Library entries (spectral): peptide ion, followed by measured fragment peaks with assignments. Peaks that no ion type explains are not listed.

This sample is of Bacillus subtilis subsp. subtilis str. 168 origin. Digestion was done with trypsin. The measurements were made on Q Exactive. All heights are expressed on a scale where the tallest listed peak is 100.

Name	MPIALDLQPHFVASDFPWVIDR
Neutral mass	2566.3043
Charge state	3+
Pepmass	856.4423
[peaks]
101.071 [3.8] <Imm-Q>
104.053 [39.7] <Imm-M>
110.072 [8.0] <Imm-H>
120.081 [21.2] <Imm-F>
157.134 [5.4] <int. IA-CO>
175.119 [26.2] <y1>
183.150 [49.2] <int. PI-CO>
185.129 [5.6] <int. IA>
201.106 [25.0] <a2>
207.124 [13.4] <int. PH-CO>
211.144 [26.3] <int. PI>
229.099 [20.4] <b2>
235.119 [18.8] <int. PH>
242.150 [3.7] <int. LQ>
282.181 [27.9] <int. PIA>
290.145 [4.9] <y2>
300.155 [5.4] <int. ALD>
324.174 [3.7] <b3-H2O>
342.184 [50.1] <b3>
393.219 [8.2] <y6++>
395.265 [11.3] <int. PIAL>
403.227 [6.0] <y3>
413.224 [22.2] <b4>
510.292 [5.1] <int. PIALD>
526.306 [5.9] <b5>
632.331 [7.1] <b11++>
688.382 [4.2] <y5>
785.426 [24.0] <y6>
794.900 [5.5] <y13++>
932.499 [32.6] <y7>
1021.515 [13.3] <y17++>
1078.051 [16.9] <y18++>
1116.584 [17.4] <b10>
1134.556 [24.2] <y9>
1205.594 [42.5] <y10>
1304.665 [34.9] <y11>
1451.738 [26.6] <y12>
1685.842 [81.5] <y14>
1926.987 [10.6] <y16>
2226.138 [100.0] <y19>
2339.234 [30.3] <y20>
2436.259 [49.9] <y21>
//
Estimated confidence: confident

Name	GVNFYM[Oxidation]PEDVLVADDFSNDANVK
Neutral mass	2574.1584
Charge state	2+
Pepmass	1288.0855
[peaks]
120.082 [8.2] <Imm-F>
129.102 [4.1] <a2>
136.076 [5.8] <Imm-Y>
147.112 [3.1] <y1>
157.098 [11.9] <b2>
234.125 [4.0] <int. NF-CO>
246.182 [3.6] <y2>
262.119 [3.4] <int. NF>
271.141 [39.0] <b3>
311.106 [4.7] <int. YM[Oxidation]>
342.128 [6.3] <int. PED>
360.224 [5.3] <y3>
390.215 [9.1] <a4>
418.210 [15.6] <b4>
425.181 [11.4] <int. NFY>
431.263 [11.3] <y4>
441.198 [3.8] <int. PEDV>
546.287 [6.9] <y5>
564.250 [3.4] <b5-NH3>
572.216 [5.9] <int. NFYM[Oxidation]>
664.314 [4.9] <b6-CH4SO>
700.314 [11.6] <a6>
711.287 [10.7] <b6-NH3>
728.307 [16.3] <b6>
747.366 [7.0] <y7>
894.439 [12.5] <y8>
1009.458 [9.1] <y9>
1124.488 [19.0] <y10>
1195.519 [58.5] <y11>
1294.602 [19.0] <y12>
1407.679 [27.5] <y13>
1847.863 [100.0] <y17>
//
Estimated confidence: confident